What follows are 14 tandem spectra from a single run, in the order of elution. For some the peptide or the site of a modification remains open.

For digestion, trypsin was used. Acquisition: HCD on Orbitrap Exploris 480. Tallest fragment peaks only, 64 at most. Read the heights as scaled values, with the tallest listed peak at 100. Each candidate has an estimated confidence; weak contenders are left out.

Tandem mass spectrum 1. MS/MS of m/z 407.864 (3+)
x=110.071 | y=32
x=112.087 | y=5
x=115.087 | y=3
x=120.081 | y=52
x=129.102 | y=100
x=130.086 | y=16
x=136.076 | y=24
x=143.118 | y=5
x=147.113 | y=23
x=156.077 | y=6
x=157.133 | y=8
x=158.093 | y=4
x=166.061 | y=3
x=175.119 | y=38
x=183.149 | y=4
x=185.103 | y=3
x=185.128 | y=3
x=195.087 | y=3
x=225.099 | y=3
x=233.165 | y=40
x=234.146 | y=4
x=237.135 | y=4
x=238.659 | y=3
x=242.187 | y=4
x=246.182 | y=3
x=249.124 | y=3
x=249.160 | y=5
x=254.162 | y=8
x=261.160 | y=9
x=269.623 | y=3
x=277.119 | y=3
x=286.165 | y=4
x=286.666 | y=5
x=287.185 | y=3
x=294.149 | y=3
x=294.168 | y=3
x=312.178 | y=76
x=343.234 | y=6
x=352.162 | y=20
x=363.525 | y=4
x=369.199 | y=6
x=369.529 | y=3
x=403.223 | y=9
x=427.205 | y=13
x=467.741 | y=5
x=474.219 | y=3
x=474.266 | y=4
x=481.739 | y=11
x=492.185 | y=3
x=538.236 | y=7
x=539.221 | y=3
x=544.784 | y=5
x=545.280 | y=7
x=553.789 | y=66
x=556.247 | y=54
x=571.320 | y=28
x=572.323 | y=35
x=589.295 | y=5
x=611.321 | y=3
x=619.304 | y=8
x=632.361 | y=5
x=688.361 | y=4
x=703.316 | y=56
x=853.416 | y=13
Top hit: no peptide assigned

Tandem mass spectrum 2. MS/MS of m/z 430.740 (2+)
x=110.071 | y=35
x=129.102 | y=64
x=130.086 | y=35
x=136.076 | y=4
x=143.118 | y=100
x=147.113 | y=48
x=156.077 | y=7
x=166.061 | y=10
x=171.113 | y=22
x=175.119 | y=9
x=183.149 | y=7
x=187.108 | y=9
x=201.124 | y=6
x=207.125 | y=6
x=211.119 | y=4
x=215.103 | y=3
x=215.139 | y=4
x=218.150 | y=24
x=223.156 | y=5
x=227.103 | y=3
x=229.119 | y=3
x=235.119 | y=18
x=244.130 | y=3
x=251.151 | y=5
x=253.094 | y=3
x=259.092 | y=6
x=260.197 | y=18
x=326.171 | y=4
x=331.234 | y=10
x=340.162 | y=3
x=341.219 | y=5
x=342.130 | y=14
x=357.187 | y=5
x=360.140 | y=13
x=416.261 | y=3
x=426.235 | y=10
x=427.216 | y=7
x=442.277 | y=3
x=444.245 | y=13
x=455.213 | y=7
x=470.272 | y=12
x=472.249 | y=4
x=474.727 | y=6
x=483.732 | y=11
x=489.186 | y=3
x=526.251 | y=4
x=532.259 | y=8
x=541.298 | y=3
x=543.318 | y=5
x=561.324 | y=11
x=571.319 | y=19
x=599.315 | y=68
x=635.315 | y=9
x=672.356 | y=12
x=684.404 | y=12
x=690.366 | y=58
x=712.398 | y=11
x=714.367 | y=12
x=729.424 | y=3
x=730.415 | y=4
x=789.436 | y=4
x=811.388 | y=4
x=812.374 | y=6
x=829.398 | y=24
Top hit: AVEETLAK
Match confidence: 0.95
Ions assigned:
- y1-H2O, 129.102
- y1-NH3, 130.086
- a2, 143.118
- y1, 147.113
- b2, 171.113
- y2-NH3, 201.124
- y2, 218.150
- y3, 331.234
- internal EET-H2O, 342.130
- internal EET, 360.140
- y5-H2O, 543.318
- y5, 561.324
- y6-H2O, 672.356
- y6, 690.366
- b7, 714.367
- y7, 789.436

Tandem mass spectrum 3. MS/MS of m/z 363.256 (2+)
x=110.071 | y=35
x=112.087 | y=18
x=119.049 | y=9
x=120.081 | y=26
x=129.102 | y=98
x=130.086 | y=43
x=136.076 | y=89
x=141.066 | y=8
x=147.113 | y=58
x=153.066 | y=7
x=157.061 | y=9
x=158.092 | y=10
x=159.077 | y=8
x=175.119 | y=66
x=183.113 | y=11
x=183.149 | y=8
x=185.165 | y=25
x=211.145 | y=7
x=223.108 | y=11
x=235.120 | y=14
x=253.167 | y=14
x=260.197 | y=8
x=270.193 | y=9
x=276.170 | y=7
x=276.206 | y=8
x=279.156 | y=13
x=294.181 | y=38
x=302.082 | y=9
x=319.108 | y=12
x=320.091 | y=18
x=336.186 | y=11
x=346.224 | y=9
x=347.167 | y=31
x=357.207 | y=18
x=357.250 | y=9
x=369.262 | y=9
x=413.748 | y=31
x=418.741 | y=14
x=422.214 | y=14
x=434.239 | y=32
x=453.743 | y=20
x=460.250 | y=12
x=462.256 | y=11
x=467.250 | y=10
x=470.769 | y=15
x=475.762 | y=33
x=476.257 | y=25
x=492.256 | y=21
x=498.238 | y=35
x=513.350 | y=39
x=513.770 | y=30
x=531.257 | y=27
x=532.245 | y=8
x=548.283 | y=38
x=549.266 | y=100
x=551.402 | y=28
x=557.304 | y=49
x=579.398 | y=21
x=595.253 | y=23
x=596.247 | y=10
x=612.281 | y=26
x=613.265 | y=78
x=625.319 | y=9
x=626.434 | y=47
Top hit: no reliable match

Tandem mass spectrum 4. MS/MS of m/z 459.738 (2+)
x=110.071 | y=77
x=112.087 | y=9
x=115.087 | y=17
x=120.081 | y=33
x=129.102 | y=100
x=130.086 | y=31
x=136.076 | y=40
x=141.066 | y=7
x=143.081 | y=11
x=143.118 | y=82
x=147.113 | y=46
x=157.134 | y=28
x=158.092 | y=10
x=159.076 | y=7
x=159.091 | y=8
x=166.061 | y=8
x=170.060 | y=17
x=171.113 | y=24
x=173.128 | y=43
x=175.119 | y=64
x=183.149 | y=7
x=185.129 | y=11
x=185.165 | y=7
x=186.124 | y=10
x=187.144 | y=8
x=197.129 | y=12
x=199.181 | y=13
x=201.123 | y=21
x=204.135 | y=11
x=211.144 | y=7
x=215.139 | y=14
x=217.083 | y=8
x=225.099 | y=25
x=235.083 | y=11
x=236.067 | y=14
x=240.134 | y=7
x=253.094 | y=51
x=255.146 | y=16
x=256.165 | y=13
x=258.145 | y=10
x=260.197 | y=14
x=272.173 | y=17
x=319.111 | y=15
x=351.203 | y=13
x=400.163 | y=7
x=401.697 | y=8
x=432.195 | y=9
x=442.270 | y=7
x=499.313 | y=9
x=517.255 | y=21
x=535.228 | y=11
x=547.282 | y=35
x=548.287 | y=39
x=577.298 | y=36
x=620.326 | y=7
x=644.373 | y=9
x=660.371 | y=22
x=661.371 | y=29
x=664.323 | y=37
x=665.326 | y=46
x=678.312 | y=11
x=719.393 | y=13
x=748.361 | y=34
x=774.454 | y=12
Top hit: GLGNPEGFK
Match confidence: 0.55
Ions assigned:
- Imm-F, 120.081
- y1-H2O, 129.102
- y1-NH3, 130.086
- a2, 143.118
- y1, 147.113
- b2, 171.113
- y3, 351.203
- y5, 577.298
- y7, 748.361

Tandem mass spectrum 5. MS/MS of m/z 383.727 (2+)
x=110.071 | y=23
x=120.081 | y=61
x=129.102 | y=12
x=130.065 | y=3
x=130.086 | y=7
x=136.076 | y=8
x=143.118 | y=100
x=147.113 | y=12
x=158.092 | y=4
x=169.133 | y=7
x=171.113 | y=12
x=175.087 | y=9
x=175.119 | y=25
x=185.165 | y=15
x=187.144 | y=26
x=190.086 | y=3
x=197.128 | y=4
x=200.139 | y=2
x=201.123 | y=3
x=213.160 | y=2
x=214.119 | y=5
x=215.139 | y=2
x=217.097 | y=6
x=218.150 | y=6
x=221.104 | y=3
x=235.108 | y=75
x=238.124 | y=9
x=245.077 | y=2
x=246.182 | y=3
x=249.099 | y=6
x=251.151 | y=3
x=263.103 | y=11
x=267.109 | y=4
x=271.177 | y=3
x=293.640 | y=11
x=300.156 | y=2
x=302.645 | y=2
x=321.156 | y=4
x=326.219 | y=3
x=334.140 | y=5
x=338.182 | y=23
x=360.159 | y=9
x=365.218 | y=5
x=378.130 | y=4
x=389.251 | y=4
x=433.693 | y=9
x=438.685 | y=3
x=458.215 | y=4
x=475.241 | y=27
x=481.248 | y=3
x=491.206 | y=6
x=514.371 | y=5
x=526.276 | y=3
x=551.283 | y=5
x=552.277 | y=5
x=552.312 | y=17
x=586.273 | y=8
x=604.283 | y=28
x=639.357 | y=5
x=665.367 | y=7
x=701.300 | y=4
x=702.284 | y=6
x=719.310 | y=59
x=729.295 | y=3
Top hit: no peptide assigned

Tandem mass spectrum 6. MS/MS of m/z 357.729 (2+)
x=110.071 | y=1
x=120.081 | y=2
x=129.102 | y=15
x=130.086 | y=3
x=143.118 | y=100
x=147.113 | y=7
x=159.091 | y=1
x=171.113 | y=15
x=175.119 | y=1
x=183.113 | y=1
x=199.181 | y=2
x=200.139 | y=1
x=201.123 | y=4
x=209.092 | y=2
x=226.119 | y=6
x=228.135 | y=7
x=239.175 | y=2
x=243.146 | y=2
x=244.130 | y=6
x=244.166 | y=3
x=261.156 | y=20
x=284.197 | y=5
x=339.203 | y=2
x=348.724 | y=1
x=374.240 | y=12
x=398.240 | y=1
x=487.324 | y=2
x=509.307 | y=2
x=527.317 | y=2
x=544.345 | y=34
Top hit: GIGLLNK
Match confidence: 0.60
Close rivals: GIGLINK (0.15)
These differ only by I and L, which have the same mass.
Ions assigned, taking the likeliest candidate:
- y1-H2O, 129.102
- y1-NH3, 130.086
- a2, 143.118
- y1, 147.113
- b2, 171.113
- a3, 200.139
- b3, 228.135
- y2-H2O, 243.146
- y2-NH3, 244.130
- y4^2, 244.166
- y2, 261.156
- internal IGL, 284.197
- precursor-H2O^2, 348.724
- y3, 374.240
- internal GLLN, 398.240
- y4, 487.324
- y5-NH3, 527.317
- y5, 544.345

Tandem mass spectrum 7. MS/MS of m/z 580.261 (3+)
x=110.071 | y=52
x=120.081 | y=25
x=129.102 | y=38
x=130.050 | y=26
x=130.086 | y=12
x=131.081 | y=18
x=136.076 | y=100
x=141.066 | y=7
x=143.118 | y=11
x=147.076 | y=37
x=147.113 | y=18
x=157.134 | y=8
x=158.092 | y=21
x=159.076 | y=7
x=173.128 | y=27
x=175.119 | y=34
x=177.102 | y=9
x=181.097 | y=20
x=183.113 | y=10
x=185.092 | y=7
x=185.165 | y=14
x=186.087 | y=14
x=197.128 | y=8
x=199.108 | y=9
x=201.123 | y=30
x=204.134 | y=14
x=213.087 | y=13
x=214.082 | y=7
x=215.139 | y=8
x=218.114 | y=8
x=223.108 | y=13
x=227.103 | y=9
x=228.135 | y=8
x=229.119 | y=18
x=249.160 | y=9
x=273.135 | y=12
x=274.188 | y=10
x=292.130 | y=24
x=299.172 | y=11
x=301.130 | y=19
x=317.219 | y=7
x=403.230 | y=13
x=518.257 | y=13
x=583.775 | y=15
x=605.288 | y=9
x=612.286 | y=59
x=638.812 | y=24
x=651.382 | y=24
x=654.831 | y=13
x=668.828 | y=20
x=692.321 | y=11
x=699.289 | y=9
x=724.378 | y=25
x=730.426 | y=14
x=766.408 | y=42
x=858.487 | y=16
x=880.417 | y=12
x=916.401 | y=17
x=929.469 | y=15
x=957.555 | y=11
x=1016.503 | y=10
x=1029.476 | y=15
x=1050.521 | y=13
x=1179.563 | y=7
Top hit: VEIC[+57.0215]SEC[+57.0215]HPFFTGR
Match confidence: 0.55
Ions assigned:
- Imm-H, 110.071
- Imm-F, 120.081
- y1-NH3, 158.092
- y1, 175.119
- a2, 201.123
- b2, 229.119
- y11^2, 699.289
- y6, 724.378

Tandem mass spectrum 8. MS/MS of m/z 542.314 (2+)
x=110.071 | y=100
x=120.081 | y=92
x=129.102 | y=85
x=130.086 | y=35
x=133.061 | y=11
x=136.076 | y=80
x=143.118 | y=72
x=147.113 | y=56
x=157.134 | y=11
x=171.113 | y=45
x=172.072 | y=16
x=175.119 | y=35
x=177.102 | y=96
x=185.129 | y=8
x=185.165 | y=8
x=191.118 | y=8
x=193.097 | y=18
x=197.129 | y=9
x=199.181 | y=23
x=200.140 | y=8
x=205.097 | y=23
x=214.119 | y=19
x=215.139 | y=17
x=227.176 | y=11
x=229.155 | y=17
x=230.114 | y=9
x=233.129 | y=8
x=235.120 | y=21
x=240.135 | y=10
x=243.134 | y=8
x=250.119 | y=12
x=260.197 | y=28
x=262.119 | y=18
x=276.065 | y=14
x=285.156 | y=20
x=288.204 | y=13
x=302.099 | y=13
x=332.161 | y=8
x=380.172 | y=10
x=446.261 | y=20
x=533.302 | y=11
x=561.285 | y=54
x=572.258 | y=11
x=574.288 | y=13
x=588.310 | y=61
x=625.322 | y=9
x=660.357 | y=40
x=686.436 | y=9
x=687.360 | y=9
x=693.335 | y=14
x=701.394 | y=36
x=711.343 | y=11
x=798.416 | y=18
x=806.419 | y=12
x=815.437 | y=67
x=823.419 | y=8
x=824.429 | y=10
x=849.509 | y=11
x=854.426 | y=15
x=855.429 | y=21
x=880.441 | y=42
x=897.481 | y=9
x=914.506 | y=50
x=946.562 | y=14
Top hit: HPYAIEILK
Match confidence: 0.90
Ions assigned:
- Imm-H, 110.071
- y1-H2O, 129.102
- y1-NH3, 130.086
- Imm-Y, 136.076
- y1, 147.113
- b2, 235.120
- y2, 260.197
- internal PYA, 332.161
- b3-H2O, 380.172
- precursor-H2O^2, 533.302
- internal PYAIE, 574.288
- y6, 686.436
- b6-H2O, 693.335
- b6, 711.343
- b7-H2O, 806.419
- b7, 824.429
- y7, 849.509
- y8, 946.562
Likely interfering peptide: GFGYVDGELK, 2+, precursor 542.77. Ions: b2 205.097, b3 262.119, y4 446.261, y5 561.285, y6 660.357, y7 823.419, y8 880.441

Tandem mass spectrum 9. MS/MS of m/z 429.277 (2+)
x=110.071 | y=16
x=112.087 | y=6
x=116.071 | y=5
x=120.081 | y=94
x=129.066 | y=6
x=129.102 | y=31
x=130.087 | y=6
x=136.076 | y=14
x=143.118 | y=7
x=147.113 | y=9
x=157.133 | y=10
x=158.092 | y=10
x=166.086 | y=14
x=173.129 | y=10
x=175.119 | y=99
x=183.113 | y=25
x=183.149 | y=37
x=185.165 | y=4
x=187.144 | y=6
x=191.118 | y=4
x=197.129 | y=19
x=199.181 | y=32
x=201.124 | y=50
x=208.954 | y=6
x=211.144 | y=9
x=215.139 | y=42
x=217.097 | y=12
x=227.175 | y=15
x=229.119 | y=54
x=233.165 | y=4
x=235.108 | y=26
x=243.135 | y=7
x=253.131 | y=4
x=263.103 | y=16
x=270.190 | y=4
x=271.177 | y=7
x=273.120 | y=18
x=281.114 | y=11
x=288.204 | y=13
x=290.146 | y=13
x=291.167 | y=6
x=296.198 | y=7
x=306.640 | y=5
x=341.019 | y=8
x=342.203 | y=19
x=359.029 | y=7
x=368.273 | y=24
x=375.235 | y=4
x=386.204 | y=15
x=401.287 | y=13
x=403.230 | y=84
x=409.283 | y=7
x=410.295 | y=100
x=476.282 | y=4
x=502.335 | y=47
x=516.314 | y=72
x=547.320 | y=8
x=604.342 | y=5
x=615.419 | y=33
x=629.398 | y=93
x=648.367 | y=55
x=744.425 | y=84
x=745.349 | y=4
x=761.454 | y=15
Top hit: EIITILR
Match confidence: 0.85
Ions assigned:
- Imm-R-NH3, 112.087
- y1-NH3, 158.092
- y1, 175.119
- a2, 215.139
- b2, 243.135
- y2-H2O, 270.190
- y2-NH3, 271.177
- y2, 288.204
- y3, 401.287
- y4, 502.335
- y5, 615.419

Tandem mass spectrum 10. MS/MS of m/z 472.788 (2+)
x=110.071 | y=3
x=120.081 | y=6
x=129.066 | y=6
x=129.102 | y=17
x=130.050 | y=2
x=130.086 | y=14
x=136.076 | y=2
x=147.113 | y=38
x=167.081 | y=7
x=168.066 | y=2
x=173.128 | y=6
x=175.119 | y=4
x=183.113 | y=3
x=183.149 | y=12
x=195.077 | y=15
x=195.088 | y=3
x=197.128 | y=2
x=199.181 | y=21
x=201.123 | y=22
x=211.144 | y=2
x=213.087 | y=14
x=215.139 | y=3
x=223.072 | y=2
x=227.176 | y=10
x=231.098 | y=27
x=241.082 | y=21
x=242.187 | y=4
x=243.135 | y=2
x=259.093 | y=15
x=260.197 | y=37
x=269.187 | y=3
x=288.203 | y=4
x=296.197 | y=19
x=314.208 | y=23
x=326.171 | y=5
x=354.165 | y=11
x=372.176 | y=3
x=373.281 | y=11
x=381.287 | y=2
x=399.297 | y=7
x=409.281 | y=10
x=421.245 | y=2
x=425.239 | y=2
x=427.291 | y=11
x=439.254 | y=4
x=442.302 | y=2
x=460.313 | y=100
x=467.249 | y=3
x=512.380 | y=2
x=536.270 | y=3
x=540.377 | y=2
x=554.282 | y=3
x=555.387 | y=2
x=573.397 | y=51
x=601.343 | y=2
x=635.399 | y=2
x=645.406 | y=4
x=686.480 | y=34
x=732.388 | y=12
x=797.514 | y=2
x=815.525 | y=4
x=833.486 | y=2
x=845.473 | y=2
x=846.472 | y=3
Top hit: EELISLIK
Match confidence: 0.98
Ions assigned:
- y1-H2O, 129.102
- y1-NH3, 130.086
- y1, 147.113
- internal IS-CO, 173.128
- internal IS-H2O, 183.113
- internal LI-CO, 199.181
- internal IS, 201.123
- internal EL-CO, 215.139
- internal LI, 227.176
- a2, 231.098
- b2-H2O, 241.082
- y2-H2O, 242.187
- internal EL, 243.135
- b2, 259.093
- y2, 260.197
- internal LIS-H2O, 296.197
- internal LIS, 314.208
- b3-H2O, 354.165
- b3, 372.176
- y3, 373.281
- internal LISL, 427.291
- y4-H2O, 442.302
- y4, 460.313
- b4-H2O, 467.249
- b5-H2O, 554.282
- y5-H2O, 555.387
- y5, 573.397
- y6, 686.480
- y7-H2O, 797.514
- y7, 815.525

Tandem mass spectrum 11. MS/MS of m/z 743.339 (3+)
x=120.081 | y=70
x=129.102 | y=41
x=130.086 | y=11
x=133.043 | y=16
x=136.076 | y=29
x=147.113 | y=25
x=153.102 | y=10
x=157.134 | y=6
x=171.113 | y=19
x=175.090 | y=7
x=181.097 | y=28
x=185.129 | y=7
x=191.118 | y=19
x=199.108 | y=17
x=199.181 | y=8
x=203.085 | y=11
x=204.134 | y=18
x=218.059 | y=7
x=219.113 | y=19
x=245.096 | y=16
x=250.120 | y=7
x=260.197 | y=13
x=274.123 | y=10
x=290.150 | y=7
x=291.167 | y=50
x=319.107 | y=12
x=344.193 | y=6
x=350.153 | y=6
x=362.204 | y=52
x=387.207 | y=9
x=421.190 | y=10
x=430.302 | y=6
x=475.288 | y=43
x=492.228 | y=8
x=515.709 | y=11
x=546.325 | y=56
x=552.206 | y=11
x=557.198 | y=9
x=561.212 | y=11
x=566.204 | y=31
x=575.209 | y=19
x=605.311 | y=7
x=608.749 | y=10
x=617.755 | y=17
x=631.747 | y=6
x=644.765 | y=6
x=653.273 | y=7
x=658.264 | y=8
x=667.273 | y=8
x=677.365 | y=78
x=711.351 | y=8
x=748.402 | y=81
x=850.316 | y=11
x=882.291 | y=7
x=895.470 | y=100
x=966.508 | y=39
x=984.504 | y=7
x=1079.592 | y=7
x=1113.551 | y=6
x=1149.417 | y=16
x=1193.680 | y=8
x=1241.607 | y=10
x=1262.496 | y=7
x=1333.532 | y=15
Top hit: not identified

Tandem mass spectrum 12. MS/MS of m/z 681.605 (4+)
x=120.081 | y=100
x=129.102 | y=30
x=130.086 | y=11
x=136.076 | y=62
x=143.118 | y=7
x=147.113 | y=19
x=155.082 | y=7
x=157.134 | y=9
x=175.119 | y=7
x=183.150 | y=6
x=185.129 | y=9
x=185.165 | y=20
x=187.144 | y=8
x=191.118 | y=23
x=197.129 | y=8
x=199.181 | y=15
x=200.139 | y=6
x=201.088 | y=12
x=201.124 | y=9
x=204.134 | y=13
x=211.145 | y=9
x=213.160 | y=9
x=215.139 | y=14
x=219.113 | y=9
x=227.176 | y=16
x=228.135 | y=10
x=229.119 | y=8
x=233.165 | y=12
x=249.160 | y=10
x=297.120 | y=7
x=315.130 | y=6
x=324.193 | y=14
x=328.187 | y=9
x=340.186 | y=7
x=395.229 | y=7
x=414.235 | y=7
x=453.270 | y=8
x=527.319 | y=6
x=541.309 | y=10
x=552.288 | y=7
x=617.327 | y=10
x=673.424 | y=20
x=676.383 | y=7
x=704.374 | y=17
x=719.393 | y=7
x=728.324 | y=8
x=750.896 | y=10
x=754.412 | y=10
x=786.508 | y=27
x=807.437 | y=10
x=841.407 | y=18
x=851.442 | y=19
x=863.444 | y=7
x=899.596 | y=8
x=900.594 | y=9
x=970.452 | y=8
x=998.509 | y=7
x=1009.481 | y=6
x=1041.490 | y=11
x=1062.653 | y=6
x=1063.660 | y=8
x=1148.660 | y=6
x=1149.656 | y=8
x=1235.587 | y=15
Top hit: DRGIVYFFSMATSFTKAALGAEGVGK
Match confidence: 0.90
Ions assigned:
- Imm-F, 120.081
- y1-H2O, 129.102
- y1-NH3, 130.086
- Imm-Y, 136.076
- y1, 147.113
- y2, 204.134
- internal GAEG, 315.130
- b5, 541.309
- y7, 617.327
- b6, 704.374
- y16^2, 754.412
- b7, 851.442
- y18^2, 863.444
- b8, 998.509
Likely interfering peptide: AFGGSDSLATAYIITQAILK, 3+, precursor 680.71. Ions: b2 219.113, y6 673.424, y7 786.508, y8 899.596, y9 1062.653

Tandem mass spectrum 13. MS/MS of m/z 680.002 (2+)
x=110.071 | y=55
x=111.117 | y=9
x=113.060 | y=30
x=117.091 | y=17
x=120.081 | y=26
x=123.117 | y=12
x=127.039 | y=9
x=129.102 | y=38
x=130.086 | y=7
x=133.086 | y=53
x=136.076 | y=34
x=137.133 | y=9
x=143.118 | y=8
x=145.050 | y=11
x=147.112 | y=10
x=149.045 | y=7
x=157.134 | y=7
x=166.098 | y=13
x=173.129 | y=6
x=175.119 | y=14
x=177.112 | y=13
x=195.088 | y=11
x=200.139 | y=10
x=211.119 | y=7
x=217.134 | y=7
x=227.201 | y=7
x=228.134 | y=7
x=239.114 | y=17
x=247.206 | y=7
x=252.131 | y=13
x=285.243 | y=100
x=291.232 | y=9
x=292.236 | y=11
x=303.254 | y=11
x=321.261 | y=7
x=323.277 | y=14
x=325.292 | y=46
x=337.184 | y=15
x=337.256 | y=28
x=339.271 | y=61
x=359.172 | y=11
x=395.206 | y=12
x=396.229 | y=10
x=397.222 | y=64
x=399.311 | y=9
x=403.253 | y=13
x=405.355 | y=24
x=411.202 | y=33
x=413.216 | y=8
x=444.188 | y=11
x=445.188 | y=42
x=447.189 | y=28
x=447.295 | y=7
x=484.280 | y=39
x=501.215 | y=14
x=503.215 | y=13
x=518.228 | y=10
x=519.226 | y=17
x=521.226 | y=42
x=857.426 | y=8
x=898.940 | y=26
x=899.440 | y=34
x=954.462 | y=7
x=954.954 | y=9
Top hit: no peptide assigned

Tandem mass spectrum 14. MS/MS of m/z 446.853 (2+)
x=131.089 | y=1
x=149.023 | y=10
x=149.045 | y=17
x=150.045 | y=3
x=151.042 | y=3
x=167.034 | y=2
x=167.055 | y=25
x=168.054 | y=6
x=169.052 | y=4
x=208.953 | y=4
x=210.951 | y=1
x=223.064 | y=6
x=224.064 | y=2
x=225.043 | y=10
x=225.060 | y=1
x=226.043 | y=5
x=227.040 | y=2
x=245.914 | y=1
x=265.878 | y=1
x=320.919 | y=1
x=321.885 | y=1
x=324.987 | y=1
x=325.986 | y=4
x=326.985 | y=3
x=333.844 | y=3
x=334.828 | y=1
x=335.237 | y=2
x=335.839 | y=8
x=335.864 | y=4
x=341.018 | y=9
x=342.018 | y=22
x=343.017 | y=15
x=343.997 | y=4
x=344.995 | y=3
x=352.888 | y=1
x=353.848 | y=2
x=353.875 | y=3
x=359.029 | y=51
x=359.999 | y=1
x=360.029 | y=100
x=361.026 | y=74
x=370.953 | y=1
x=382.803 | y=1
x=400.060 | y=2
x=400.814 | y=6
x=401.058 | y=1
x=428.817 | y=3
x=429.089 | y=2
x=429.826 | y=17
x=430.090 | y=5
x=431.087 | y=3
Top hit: no confident match